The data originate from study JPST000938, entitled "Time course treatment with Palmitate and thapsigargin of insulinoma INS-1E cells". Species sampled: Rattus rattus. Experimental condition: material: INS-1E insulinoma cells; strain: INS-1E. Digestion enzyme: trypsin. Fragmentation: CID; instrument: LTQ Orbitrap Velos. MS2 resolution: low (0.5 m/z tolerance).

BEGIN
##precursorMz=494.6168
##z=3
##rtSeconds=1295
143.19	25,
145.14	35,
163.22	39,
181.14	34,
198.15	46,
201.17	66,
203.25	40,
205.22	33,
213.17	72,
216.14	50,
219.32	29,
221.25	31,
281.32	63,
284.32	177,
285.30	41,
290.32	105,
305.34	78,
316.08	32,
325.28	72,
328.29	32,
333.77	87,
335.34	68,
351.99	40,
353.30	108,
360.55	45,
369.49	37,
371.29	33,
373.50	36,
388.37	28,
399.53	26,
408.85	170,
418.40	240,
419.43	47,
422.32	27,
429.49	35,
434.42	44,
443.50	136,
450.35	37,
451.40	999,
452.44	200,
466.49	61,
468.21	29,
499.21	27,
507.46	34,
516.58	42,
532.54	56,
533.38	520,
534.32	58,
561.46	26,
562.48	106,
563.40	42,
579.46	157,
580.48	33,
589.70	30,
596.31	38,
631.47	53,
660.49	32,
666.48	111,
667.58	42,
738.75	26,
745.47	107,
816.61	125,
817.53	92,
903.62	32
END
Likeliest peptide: [iTRAQ8plex]-LDPDASQK[iTRAQ8plex]
Match probability: 99%
Formula: C50[13C]14H108N16[15N]2O21 | Theoretical neutral mass: 1480.8347 Da | Mass error: -4.1 ppm | Bonds covered: 6 of 7 | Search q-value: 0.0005 | Precursor neutral mass: 1480.829 Da | Order not shown by the fragments: P3-D4
Matched peaks:
| m/z | ion |
|---|---|
| 290.32 | y2^2+ |
| 333.77 | y3^2+ |
| 369.49 | y4^2+ |
| 408.85 | b5^2+ |
| 418.40 | b1 |
| 419.43 | b1 M+1 |
| 443.50 | b6-18^2+ |
| 451.40 | y1 |
| 533.38 | b2 |
| 534.32 | b2 M+1 |
| 561.46 | y2-18 |
| 562.48 | y2-17 |
| 563.40 | y2-17 M+1 |
| 579.46 | y2 |
| 580.48 | y2 M+1 |
| 666.48 | y3 |
| 667.58 | y3 M+1 |
| 745.47 | b4 |
| 816.61 | b5 |
| 903.62 | b6 |